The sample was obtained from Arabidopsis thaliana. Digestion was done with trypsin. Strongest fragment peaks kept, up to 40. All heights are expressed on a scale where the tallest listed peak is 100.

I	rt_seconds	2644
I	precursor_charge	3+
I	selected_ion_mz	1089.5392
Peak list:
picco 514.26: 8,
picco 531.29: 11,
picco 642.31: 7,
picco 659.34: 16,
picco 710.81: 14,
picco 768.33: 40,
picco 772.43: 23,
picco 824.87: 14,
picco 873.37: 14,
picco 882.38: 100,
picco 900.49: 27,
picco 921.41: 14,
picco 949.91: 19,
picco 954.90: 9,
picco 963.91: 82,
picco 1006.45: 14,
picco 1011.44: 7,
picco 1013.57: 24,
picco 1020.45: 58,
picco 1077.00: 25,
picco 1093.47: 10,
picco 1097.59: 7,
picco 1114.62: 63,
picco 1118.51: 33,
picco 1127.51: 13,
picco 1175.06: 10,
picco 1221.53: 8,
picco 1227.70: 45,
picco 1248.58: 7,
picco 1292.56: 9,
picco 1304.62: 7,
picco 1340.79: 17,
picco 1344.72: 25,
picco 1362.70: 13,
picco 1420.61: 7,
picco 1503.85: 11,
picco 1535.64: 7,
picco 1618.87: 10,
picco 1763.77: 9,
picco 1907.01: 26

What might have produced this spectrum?
- DMLSHSHIGDQAQDLDYLITLQLQQQQK, probability 0.99

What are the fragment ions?
* 882.38 = b16²⁺
* 963.91 = b17²⁺
* 1114.62 = y9
* 1020.45 = b18²⁺
* 1227.70 = y10
* 768.33 = b14²⁺
* 1118.51 = b20-H2O²⁺
* 900.49 = y7
* 1077.00 = b19²⁺
* 1013.57 = y8
* 772.43 = y6
* 1340.79 = y11
* 659.34 = y5
* 921.41 = b8
* 824.87 = b15²⁺
* 710.81 = b13²⁺
* 873.37 = b16-H2O²⁺
* 1127.51 = b20²⁺
* 531.29 = y4
* 1503.85 = y12
* 1618.87 = y13
* 1093.47 = b10
* 1175.06 = b21-H2O²⁺
* 954.90 = b17-H2O²⁺
* 1292.56 = b12
* 1763.77 = b16
* 1221.53 = b11
* 514.26 = y4-NH3
* 1304.62 = b23²⁺
* 642.31 = y5-NH3
* 1011.44 = b18-H2O²⁺
* 1535.64 = b14
* 1097.59 = y9-NH3
* 1420.61 = b13

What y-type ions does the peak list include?
y4, y5, y6, y7, y8, y9, y10, y11, y12 and y13.

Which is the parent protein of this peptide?
GYF domain-containing protein (At1g24300, F4I983), residues 767 to 794 (not unique: other genes encoding it, 3).